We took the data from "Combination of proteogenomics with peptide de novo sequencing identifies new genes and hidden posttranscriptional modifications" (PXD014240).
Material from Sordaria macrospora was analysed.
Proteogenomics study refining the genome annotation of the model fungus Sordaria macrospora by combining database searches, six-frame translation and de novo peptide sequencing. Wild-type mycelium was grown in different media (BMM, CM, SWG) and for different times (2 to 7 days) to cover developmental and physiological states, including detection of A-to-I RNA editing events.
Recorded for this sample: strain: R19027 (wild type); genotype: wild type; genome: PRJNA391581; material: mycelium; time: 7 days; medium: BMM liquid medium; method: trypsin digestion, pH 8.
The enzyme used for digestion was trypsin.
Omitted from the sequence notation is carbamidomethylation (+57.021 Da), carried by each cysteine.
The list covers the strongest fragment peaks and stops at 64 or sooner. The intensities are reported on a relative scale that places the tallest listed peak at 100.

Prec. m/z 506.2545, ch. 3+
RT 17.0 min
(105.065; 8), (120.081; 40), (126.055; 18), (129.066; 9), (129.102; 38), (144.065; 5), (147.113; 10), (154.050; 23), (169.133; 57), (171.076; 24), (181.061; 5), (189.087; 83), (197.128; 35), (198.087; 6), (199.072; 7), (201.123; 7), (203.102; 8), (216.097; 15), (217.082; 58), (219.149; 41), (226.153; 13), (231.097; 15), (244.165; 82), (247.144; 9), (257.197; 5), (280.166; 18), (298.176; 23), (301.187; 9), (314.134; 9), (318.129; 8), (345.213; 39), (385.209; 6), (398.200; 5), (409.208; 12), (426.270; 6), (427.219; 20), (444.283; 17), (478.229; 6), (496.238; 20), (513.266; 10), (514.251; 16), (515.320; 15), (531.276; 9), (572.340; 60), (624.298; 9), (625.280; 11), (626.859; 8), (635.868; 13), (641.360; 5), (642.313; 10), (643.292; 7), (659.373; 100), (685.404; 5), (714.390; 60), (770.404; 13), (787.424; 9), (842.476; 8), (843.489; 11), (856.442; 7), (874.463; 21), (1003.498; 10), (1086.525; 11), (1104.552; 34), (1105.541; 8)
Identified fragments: 659.373 [y7]; 189.087 [a2]; 244.165 [y2]; 572.340 [y6]; 217.082 [b2]; 169.133 [PV-CO internal]; 345.213 [y3]; 129.102 [y1-H2O]; 197.128 [PV internal]; 1104.552 [y11]; 298.176 [PVT internal]; 874.463 [y9]; 496.238 [b5-H2O]; 427.219 [EPVT internal]; 280.166 [PVT-H2O internal]; 444.283 [y4]; 514.251 [b5]; 515.320 [y5]; 231.097 [TE internal]; 216.097 [SQ internal]; 770.404 [y8-NH3]; 226.153 [y2-H2O]; 625.280 [b6-H2O]; 642.313 [PVTESQ internal]; 1003.498 [y10]; 147.113 [y1]; 787.424 [y8]; 314.134 [b3]; 129.066 [GA internal]; 203.102 [TE-CO internal]; 318.129 [TES internal]; 199.072 [b2-H2O]; 643.292 [b6]; 201.123 [VT internal]; 385.209 [y8-H2O++]; 426.270 [y4-H2O]; 198.087 [SQ-H2O internal]; 641.360 [y7-H2O]
First choice: SEPVTESQSGAVTPK
Reliability: 99%
Mods: none
Monoisotopic mass: 1515.7417 Da
Matched intensity: 71%
Bonds covered: 13 of 14
From protein: AMP-activated protein kinase glycogen-binding domain-containing protein (SMACR_07073, A0A8S8ZLW7)
Protein positions: 905-919
Measured neutral mass: 1515.742 Da